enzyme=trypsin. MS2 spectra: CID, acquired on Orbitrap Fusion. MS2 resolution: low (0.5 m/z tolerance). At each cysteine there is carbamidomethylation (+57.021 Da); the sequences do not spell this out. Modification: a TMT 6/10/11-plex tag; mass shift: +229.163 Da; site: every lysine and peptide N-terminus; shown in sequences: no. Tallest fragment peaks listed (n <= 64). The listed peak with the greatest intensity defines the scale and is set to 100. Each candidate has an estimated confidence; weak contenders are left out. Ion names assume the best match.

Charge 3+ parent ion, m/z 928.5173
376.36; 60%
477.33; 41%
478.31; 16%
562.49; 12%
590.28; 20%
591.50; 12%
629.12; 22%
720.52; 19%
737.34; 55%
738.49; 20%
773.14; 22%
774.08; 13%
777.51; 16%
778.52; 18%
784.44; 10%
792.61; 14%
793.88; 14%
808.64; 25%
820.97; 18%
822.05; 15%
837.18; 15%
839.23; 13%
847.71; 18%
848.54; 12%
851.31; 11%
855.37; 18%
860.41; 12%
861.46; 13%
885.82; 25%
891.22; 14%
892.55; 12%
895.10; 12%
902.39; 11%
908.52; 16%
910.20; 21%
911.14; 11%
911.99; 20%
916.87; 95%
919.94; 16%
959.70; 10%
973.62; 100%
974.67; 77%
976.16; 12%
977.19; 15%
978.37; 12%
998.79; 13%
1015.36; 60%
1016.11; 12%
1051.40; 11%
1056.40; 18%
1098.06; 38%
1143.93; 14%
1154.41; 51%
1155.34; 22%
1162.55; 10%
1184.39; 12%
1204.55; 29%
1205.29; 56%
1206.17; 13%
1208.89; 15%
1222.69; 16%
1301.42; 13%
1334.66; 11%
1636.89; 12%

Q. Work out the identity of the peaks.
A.
| m/z | ion |
|---|---|
| 376.36 | y1 +K |
| 477.33 | y2 +T |
| 590.28 | y3 +L |
| 737.34 | y4 +F |
| 808.64 | y5 +A |
| 860.41 | b6 |
| 973.62 | b7 +L |
| 777.51 | b13^2+ |
| 820.97 | b14^2+ +S |
| 1154.41 | b20^2+ |
| 1204.55 | b21^2+ +T |
| 720.52 | y4-NH3 |
| 892.55 | y6-NH3 |
| 1015.36 | b18-H2O^2+ |
| 1098.06 | y19^2+ or b19^2+ |
| 478.31 | y2 13C |
| 738.49 | y4 13C |
| 974.67 | b7 13C |

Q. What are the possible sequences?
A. DPFAISLPNALNASFSTAFLTK
Chance of being right: 99%